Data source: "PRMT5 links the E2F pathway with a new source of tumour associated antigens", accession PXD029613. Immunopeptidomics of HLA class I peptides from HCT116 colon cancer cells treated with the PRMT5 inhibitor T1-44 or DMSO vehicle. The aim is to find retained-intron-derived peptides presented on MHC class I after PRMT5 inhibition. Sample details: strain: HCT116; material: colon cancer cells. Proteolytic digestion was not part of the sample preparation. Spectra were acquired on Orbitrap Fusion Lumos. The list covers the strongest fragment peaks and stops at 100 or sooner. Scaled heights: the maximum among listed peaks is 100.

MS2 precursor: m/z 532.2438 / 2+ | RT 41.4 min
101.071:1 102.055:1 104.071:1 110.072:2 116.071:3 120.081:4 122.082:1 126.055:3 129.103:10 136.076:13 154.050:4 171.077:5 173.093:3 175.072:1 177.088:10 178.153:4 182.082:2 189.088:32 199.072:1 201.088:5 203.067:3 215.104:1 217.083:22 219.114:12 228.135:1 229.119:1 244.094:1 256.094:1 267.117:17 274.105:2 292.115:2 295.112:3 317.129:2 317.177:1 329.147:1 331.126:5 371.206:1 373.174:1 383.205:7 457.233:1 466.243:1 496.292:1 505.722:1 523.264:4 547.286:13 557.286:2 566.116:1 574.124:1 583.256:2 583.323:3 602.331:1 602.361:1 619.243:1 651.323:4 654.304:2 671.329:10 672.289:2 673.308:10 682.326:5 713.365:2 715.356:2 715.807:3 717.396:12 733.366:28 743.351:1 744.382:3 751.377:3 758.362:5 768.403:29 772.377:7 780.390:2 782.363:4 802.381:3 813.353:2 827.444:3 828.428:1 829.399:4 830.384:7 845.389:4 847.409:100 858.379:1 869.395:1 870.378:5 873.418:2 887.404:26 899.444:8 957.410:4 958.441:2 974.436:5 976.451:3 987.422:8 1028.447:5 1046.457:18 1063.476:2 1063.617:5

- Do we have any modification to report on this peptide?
  Nope.

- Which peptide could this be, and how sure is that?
  - SENWRVDSA: 0.99

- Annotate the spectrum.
  177.088 -> y2; 292.115 -> y3; 547.286 -> y5; 733.366 -> y6; 847.409 -> y7; 976.451 -> y8; 217.083 -> b2; 331.126 -> b3; 673.308 -> b5; 772.377 -> b6; 887.404 -> b7; 974.436 -> b8; 274.105 -> y3-H2O; 373.174 -> y4-H2O; 715.356 -> y6-H2O; 829.399 -> y7-H2O; 830.384 -> y7-NH3; 958.441 -> y8-H2O; 199.072 -> b2-H2O; 869.395 -> b7-H2O; 870.378 -> b7-NH3; 957.410 -> b8-NH3; 189.088 -> a2; 744.382 -> a6; 175.072 -> internal-DS-CO; 203.067 -> internal-DS; 215.104 -> internal-VD; 244.094 -> internal-EN; 371.206 -> internal-RVD; 457.233 -> internal-NWR; 557.286 -> internal-WRVD; 102.055 -> E immonium

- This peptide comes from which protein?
  Low molecular weight phosphotyrosine protein phosphatase (ACP1, P24666), residues 37 to 45.

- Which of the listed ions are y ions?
  y2, y3, y5, y6, y7 and y8.

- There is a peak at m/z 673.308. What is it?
  Identity of m/z 673.308: b5 - the first 5 residues (SENWR), charge 1+.

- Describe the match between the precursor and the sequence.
  Theoretical m/z 532.2438; mass error 0.0 ppm.